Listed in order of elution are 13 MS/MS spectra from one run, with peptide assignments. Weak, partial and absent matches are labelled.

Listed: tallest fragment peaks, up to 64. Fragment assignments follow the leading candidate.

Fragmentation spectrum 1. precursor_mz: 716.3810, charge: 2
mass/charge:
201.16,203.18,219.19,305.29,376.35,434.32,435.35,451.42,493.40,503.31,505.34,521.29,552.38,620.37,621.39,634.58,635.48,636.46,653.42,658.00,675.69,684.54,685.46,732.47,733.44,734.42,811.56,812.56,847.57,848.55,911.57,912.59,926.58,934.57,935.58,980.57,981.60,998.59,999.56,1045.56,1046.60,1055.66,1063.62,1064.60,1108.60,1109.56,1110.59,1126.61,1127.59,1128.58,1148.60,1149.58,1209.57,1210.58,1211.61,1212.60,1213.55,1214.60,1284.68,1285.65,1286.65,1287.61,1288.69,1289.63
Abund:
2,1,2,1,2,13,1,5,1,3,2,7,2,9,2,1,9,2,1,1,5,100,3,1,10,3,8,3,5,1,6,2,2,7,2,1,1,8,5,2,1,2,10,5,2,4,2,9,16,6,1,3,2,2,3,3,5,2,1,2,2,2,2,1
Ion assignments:
- b_1, 434.32
- b_1 13C, 435.35
- y_1, 451.42
- b_2-H2O, 503.31
- b_2, 521.29
- y_2, 552.38
- b_4, 733.44
- b_4 13C, 734.42
- y_5, 911.57
- y_5 13C, 912.59
- y_6, 998.59
- y_6 13C, 999.56
First choice: [+304.2054]-ESPDM[+15.9949]TK[+304.2054] (90%)
PTMs: an iTRAQ 8-plex tag on the N-terminus, oxidation on M5 and an iTRAQ 8-plex tag on K7
Neutral mass: 1430.747 Da

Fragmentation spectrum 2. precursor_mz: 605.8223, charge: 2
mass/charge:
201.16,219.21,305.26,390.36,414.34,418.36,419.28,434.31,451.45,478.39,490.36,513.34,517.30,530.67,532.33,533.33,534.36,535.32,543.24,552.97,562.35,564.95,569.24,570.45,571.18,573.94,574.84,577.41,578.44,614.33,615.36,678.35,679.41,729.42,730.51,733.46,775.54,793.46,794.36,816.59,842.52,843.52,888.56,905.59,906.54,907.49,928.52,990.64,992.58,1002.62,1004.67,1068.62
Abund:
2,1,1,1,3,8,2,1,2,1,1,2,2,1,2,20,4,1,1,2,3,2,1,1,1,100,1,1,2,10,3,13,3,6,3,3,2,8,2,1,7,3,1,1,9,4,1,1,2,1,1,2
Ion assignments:
- b_1, 418.36
- b_1 13C, 419.28
- b_2, 533.33
- b_2 13C, 534.36
- y_6, 678.35
- y_6 13C, 679.41
- b_4, 733.46
- y_7, 793.46
- y_7 13C, 794.36
First choice: [+304.2054]-IDAEM[+15.9949]VGR (90%)
PTMs: an iTRAQ 8-plex tag on the N-terminus and oxidation on M5
Neutral mass: 1209.630 Da

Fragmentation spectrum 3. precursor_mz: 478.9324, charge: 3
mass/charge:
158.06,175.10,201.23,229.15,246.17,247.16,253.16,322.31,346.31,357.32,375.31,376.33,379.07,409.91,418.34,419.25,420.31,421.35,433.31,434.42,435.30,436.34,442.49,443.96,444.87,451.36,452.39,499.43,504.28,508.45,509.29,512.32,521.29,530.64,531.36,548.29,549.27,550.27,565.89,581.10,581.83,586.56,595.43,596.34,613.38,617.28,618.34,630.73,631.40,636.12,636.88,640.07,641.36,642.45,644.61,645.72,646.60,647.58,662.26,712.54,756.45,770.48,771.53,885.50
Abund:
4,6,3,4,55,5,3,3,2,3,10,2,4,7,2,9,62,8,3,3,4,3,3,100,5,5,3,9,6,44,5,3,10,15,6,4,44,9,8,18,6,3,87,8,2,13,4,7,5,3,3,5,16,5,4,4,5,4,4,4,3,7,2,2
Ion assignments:
- y_1, 175.10
- y_2-NH3, 229.15
- y_2, 246.17
- y_3, 375.31
- y_3 13C, 376.33
- b_1, 420.31
- b_1 13C, 421.35
- y_7^2, 443.96
- y_8-H2O^2, 499.43
- y_4, 504.28
- y_8^2, 508.45
- a_2, 521.29
- b_6^2, 530.64
- b_2, 549.27
- b_2 13C, 550.27
- b_7^2, 595.43
- y_5, 617.28
- y_5 13C, 618.34
First choice: [+304.2054]-DELRLEEAR (99%)
PTMs: an iTRAQ 8-plex tag on the N-terminus
Neutral mass: 1433.775 Da

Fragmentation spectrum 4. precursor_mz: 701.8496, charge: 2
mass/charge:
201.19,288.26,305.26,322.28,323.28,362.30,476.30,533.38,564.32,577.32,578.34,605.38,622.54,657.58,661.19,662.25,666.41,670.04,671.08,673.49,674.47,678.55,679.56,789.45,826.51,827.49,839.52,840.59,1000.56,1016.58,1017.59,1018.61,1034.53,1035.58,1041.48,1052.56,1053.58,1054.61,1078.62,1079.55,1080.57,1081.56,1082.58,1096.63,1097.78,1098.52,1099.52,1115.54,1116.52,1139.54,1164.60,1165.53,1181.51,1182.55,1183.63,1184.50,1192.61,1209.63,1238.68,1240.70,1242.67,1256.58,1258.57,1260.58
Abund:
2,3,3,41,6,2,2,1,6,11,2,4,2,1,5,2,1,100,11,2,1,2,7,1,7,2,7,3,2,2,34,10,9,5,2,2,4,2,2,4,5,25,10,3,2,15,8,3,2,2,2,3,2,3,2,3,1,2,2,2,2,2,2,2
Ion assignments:
- y_2-NH3, 305.26
- y_2, 322.28
- b_1, 362.30
- b_2, 476.30
- a_3, 577.32
- b_3, 605.38
- y_5-H2O, 679.56
- y_8, 1041.48
- a_7, 1053.58
- b_7, 1081.56
- b_7 13C, 1082.58
First choice: [+304.2054]-GNETM[+15.9949]LDFR (95%)
PTMs: an iTRAQ 8-plex tag on the N-terminus and oxidation on M5
Neutral mass: 1401.685 Da

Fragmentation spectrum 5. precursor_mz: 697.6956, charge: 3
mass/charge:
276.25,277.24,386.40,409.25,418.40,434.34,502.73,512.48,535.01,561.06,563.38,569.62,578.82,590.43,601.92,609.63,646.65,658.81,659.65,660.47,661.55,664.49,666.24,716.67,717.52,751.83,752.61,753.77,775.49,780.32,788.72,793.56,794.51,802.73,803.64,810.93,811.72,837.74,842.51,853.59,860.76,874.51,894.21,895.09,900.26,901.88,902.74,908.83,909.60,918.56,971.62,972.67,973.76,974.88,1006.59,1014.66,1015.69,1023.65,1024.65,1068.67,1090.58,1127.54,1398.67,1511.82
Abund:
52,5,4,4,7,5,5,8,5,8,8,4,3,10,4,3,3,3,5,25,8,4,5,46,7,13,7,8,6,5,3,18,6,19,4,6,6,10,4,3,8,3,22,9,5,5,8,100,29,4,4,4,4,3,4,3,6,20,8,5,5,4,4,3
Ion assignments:
- y_2, 276.25
- b_1, 418.40
- b_6^2, 512.48
- y_10^2, 535.01
- b_7^2, 561.06
- b_3, 590.43
- b_8^2, 609.63
- y_6, 660.47
- y_6 13C, 661.55
- y_12-H2O^2, 664.49
- b_10^2, 716.67
- y_13^2 or b_11^2, 751.83
- y_7, 775.49
- b_12-H2O^2, 793.56
- b_12^2, 802.73
- y_15^2, 837.74
- y_8, 874.51
- b_14^2, 908.83
- y_9, 971.62
- b_6-NH3, 1006.59
- b_6, 1023.65
- b_6 13C, 1024.65
- y_10, 1068.67
First choice: [+304.2054]-LGDRYNPPVDATPDTR (99%)
PTMs: an iTRAQ 8-plex tag on the N-terminus
Neutral mass: 2090.065 Da

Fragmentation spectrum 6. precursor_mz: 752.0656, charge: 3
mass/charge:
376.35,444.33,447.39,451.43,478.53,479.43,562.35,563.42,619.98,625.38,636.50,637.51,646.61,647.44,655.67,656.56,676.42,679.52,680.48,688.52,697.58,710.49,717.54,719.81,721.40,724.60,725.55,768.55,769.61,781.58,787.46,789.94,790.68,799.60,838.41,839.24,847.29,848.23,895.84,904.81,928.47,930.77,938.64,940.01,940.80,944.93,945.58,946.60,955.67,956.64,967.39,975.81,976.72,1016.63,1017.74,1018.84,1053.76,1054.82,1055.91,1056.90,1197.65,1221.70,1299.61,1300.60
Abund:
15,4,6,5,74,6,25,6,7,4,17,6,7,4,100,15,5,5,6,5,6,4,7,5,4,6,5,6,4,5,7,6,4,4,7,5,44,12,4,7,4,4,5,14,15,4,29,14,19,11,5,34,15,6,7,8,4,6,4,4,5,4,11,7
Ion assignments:
- b_1, 376.35
- y_4, 444.33
- b_2, 447.39
- y_9^2, 478.53
- b_3, 562.35
- b_3 13C, 563.42
- y_12^2, 619.98
- y_13^2, 655.67
- b_4, 676.42
- y_7-NH3, 768.55
- y_7-NH3 13C, 769.61
- y_16^2, 789.94
- y_17^2, 847.29
- b_7-NH3, 928.47
- y_9-NH3, 938.64
- y_19^2, 940.01
- b_7, 945.58
- b_7 13C, 946.60
- y_9, 955.67
- y_9 13C, 956.64
- b_8, 1016.63
- y_12-NH3, 1221.70
- b_11, 1299.61
- b_11 13C, 1300.60
First choice: [+304.2054]-AADNGPDAPADGLANRVVAR (90%)
PTMs: an iTRAQ 8-plex tag on the N-terminus
Neutral mass: 2253.175 Da

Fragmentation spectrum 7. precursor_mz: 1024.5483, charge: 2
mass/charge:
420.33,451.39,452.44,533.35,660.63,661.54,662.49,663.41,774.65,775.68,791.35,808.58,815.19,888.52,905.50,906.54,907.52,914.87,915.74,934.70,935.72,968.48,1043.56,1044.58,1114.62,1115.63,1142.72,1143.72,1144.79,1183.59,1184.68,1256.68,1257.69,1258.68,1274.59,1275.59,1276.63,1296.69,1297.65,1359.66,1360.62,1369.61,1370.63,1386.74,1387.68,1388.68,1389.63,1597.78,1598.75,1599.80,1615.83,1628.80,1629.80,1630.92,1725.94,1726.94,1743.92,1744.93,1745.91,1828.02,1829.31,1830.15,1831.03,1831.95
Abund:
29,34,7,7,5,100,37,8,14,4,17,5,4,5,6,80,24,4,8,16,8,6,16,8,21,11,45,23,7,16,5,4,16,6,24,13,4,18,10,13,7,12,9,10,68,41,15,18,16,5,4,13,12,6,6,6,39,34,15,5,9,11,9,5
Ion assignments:
- b_1, 420.33
- y_1, 451.39
- y_1 13C, 452.44
- b_2, 533.35
- y_3, 661.54
- y_4, 774.65
- y_4 13C, 775.68
- b_4, 791.35
- y_11^2, 815.19
- b_5-H2O, 888.52
- b_5, 906.54
- b_5 13C, 907.52
- y_5, 934.70
- y_5 13C, 935.72
- b_6, 1043.56
- b_6 13C, 1044.58
- b_7, 1114.62
- b_7 13C, 1115.63
- y_7, 1142.72
- y_7 13C, 1143.72
- b_8-H2O, 1256.68
- y_8, 1257.69
- y_8 13C, 1258.68
- b_8, 1274.59
- b_8 13C, 1275.59
- b_9-H2O, 1369.61
- b_9-H2O 13C, 1370.63
- y_9, 1386.74
- b_9, 1387.68
- b_9 13C, 1388.68
- b_11, 1597.78
- b_11 13C, 1598.75
- y_11, 1628.80
- y_11 13C, 1629.80
First choice: [+304.2054]-DLEEDHAC[+57.0215]IPIK[+304.2054] (99%)
PTMs: an iTRAQ 8-plex tag on the N-terminus, carbamidomethylation on C8 and an iTRAQ 8-plex tag on K12
Neutral mass: 2047.082 Da

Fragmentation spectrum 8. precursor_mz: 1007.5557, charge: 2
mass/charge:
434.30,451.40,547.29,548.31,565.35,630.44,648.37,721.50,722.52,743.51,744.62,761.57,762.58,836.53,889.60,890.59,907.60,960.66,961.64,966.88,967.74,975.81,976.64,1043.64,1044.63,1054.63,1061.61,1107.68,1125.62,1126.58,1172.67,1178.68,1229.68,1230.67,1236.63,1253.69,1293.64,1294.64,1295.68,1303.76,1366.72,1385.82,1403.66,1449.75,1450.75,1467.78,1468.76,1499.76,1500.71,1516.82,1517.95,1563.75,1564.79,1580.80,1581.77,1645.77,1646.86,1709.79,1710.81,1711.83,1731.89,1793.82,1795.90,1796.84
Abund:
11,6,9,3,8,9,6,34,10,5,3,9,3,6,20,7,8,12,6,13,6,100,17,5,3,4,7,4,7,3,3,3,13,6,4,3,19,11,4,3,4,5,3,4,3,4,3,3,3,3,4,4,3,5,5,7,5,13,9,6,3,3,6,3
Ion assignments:
- b_1, 434.30
- y_1, 451.40
- b_2, 547.29
- y_2, 565.35
- b_3-H2O, 630.44
- b_3, 648.37
- y_4, 721.50
- y_4 13C, 722.52
- b_4-H2O, 743.51
- b_4-H2O 13C, 744.62
- b_4, 761.57
- b_4 13C, 762.58
- y_5, 836.53
- b_5, 889.60
- y_6, 907.60
- b_6, 960.66
- b_6 13C, 961.64
- y_7, 1054.63
- y_8, 1125.62
- y_8 13C, 1126.58
- b_8, 1178.68
- y_9-NH3, 1236.63
- y_9, 1253.69
- b_9, 1293.64
- b_9 13C, 1294.64
- y_10, 1366.72
- b_11, 1449.75
- y_11, 1467.78
- y_11 13C, 1468.76
- b_12, 1563.75
- b_12 13C, 1564.79
First choice: [+304.2054]-ELTLQAM[+15.9949]ADGVNK[+304.2054] (99%)
PTMs: an iTRAQ 8-plex tag on the N-terminus, oxidation on M7 and an iTRAQ 8-plex tag on K13
Neutral mass: 2013.097 Da

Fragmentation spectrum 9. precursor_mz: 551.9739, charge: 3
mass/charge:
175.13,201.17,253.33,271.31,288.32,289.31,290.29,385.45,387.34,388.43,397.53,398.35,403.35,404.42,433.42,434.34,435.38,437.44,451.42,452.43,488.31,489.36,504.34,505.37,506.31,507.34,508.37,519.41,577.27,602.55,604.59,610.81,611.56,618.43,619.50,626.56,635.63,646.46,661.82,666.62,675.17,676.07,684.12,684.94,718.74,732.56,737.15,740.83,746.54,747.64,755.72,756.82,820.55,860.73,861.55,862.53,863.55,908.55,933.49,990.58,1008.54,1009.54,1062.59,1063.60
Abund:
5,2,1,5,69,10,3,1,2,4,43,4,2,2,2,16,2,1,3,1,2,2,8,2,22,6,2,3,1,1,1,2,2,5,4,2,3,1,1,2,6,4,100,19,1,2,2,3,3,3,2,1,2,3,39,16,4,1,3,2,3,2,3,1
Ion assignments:
- y_1, 175.13
- y_2-NH3, 271.31
- y_2, 288.32
- b_1, 434.34
- b_3, 618.43
- b_8^2, 684.12
- b_4, 746.54
- y_6, 908.55
First choice: [+304.2054]-EALQYFYFLR (65%); [+304.2054]-EVISRFNTPMR (10%); something unlisted (25%)
Neutral mass: 1652.900 Da

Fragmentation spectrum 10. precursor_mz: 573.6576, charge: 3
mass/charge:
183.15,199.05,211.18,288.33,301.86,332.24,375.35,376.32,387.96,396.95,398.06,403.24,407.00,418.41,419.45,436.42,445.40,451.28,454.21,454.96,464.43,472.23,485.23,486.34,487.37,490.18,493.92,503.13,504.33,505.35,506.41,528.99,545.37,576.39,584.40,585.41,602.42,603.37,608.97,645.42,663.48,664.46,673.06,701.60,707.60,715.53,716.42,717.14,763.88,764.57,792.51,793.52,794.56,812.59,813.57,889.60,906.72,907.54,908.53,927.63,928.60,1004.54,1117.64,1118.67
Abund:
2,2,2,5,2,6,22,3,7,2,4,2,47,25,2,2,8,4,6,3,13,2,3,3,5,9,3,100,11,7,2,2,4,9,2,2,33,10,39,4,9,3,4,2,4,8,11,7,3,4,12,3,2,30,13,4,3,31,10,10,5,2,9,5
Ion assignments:
- y_2, 288.33
- y_3, 375.35
- y_3 13C, 376.32
- y_7^2, 407.00
- b_1, 418.41
- b_1 13C, 419.45
- b_6-H2O^2, 445.40
- b_6^2, 454.21
- y_8^2, 464.43
- b_2-H2O, 487.37
- b_7-H2O^2, 493.92
- b_7^2, 503.13
- y_9^2, 528.99
- b_3, 576.39
- y_5-NH3, 585.41
- y_5, 602.42
- y_5 13C, 603.37
- b_9^2, 608.97
- b_4-H2O, 645.42
- b_4, 663.48
- b_4 13C, 664.46
- b_10^2, 673.06
- y_6, 715.53
- b_11^2, 716.42
- b_5, 792.51
- b_5 13C, 793.52
- y_7, 812.59
- y_7 13C, 813.57
- b_6-H2O, 889.60
- b_6, 907.54
- b_6 13C, 908.53
- y_8, 927.63
- y_8 13C, 928.60
- b_7, 1004.54
- b_8, 1117.64
- b_8 13C, 1118.67
First choice: [+304.2054]-LSASEDPLVQSLR (99%)
PTMs: an iTRAQ 8-plex tag on the N-terminus
Neutral mass: 1717.951 Da

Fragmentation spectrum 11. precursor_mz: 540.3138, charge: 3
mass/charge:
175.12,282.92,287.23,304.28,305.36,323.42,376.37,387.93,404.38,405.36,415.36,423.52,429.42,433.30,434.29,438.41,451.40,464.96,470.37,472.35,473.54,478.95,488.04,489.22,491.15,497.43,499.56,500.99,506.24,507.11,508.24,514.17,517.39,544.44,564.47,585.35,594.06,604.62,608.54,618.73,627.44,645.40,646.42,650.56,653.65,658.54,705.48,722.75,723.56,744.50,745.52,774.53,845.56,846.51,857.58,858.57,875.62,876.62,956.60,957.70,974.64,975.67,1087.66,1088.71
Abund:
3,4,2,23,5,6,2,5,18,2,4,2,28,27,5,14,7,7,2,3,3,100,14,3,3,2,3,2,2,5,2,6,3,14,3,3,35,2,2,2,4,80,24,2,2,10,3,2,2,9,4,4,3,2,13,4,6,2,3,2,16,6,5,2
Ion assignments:
- y_1, 175.12
- y_2, 304.28
- a_1, 376.37
- b_1, 404.38
- b_1 13C, 405.36
- y_7^2, 423.52
- b_5-H2O^2, 429.42
- y_3, 433.30
- y_3 13C, 434.29
- b_5^2, 438.41
- b_6-H2O^2 or y_8-H2O^2, 478.95
- b_6^2 or y_8^2, 488.04
- b_2, 517.39
- b_7^2, 544.44
- b_8^2, 594.06
- y_10^2, 608.54
- y_5, 645.40
- y_5 13C, 646.42
- b_9^2, 658.54
- y_6, 744.50
- y_6 13C, 745.52
- b_4, 774.53
- y_7, 845.56
- y_7 13C, 846.51
- b_5-H2O, 857.58
- b_5, 875.62
- b_5 13C, 876.62
- y_8 or b_6, 974.64
- b_7, 1087.66
- b_7 13C, 1088.71
First choice: [+304.2054]-VLQETVLVEER (99%)
PTMs: an iTRAQ 8-plex tag on the N-terminus
Neutral mass: 1617.920 Da

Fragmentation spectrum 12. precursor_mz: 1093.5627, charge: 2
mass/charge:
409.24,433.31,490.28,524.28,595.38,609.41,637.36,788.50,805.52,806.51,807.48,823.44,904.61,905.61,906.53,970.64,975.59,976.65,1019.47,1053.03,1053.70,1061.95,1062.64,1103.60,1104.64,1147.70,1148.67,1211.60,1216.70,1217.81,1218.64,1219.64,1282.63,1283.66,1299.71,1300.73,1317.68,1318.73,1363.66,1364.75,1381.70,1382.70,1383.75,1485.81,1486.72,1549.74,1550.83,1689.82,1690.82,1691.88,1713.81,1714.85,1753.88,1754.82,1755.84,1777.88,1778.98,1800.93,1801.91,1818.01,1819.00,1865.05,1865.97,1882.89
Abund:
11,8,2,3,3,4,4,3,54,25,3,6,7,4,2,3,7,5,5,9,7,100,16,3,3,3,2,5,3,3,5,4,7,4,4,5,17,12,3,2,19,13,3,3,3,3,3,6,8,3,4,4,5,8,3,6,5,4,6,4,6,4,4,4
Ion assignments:
- y_3, 409.24
- b_1, 433.31
- b_2, 490.28
- y_4, 524.28
- y_5, 595.38
- a_3, 609.41
- b_3, 637.36
- y_7-NH3, 788.50
- y_7, 805.52
- b_5, 823.44
- y_8, 904.61
- y_8 13C, 905.61
- y_9, 975.59
- y_9 13C, 976.65
- y_10, 1103.60
- y_10 13C, 1104.64
- b_8, 1211.60
- y_11, 1216.70
- b_9, 1282.63
- b_9 13C, 1283.66
- b_10, 1381.70
- b_10 13C, 1382.70
- y_14, 1549.74
- y_14 13C, 1550.83
- y_16, 1753.88
- b_14, 1777.88
- b_14 13C, 1778.98
- b_15, 1865.05
- b_15 13C, 1865.97
First choice: [+304.2054]-QGFGEM[+15.9949]LQAVPLADSFR (99%)
PTMs: an iTRAQ 8-plex tag on the N-terminus and oxidation on M6
Neutral mass: 2185.111 Da

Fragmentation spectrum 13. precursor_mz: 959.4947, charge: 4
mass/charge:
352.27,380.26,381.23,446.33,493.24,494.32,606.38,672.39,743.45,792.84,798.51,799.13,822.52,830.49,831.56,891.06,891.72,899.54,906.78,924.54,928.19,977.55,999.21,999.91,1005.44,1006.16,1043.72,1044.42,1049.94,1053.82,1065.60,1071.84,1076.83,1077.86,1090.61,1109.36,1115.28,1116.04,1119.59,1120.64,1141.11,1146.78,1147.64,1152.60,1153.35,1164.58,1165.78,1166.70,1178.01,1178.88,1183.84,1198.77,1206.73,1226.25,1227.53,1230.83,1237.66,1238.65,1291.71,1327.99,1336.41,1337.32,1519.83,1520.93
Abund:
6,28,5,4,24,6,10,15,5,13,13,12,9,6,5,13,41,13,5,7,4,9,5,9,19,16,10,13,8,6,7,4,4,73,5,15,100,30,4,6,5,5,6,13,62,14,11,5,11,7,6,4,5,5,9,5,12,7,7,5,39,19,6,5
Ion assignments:
- a_3, 352.27
- b_3, 380.26
- b_3 13C, 381.23
- y_4, 446.33
- b_4, 493.24
- b_4 13C, 494.32
- b_5, 606.38
- y_6, 672.39
- y_7, 743.45
- y_14^2, 798.51
- b_7, 822.52
- y_8, 830.49
- y_9, 977.55
- y_24^3, 1005.44
- y_25^3, 1043.72
- b_9, 1065.60
- y_10, 1090.61
- y_27^3, 1115.28
- b_17^2, 1120.64
- b_10-NH3, 1147.64
- y_28^3, 1152.60
- b_10, 1164.58
- b_10 13C, 1165.78
- y_19^2, 1230.83
- y_11, 1237.66
- y_11 13C, 1238.65
- y_21^2, 1336.41
First choice: [+42.0106]-SLHILTDENVPNEK[+304.2054]SSESRDFLFSAPELTGR (99%)
PTMs: acetylation on the N-terminus and an iTRAQ 8-plex tag on K14
Neutral mass: 3833.950 Da

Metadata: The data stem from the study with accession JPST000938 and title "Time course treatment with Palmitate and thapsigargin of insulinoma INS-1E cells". The sample is from Rattus rattus. Recorded for this sample: material: INS-1E insulinoma cells; strain: INS-1E. enzyme=trypsin. Which instrument and fragmentation? LTQ Orbitrap Velos and CID. Expect fragment mass errors of up to 0.5 m/z.